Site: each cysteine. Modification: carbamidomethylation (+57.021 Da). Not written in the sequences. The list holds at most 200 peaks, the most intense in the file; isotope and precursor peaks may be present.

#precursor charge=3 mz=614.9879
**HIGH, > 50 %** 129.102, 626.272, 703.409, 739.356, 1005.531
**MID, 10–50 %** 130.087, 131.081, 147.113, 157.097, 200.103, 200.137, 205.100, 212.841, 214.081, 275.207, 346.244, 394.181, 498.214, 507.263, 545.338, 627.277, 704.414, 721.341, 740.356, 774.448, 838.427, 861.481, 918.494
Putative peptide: TMGHAGAIVSGSAGTAQAKK
P(correct): 99%
PTMs: none
Chemical formula: C76H131N25O26S
Calculated monoisotopic mass: 1841.9418 Da
Precursor error: +0.0 ppm
Share of listed intensity explained: 83%
Backbone bonds with an ion: 12 of 19
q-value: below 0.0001
Observed mass: 1841.942 Da
Residues whose order the peaks leave open: T1-A5, G6-A7, G14-T15, A16-Q17
Fragment assignments: y1-H2O = 129.102, y1-NH3 = 130.087, y1 = 147.113, internal-AQ = 200.103, internal-AK = 200.137, a2 = 205.100, y2 = 275.207, y3 = 346.244, b5 = 498.214, y5 = 545.338, b7 = 626.272, b7 M+1 = 627.277, y7 = 703.409, y7 M+1 = 704.414, b8-H2O = 721.341, b8 = 739.356, b8 M+1 = 740.356, y8 = 774.448, b9 = 838.427, y9 = 861.481, y10 = 918.494, y11 = 1005.531

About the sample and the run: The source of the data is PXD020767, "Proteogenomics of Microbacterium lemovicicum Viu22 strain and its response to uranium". The sample analysed here came from Microbacterium sp. LEw-1055. Sample details: strain: Viu22. Protein cleavage by trypsin. Instrument = Q Exactive HF.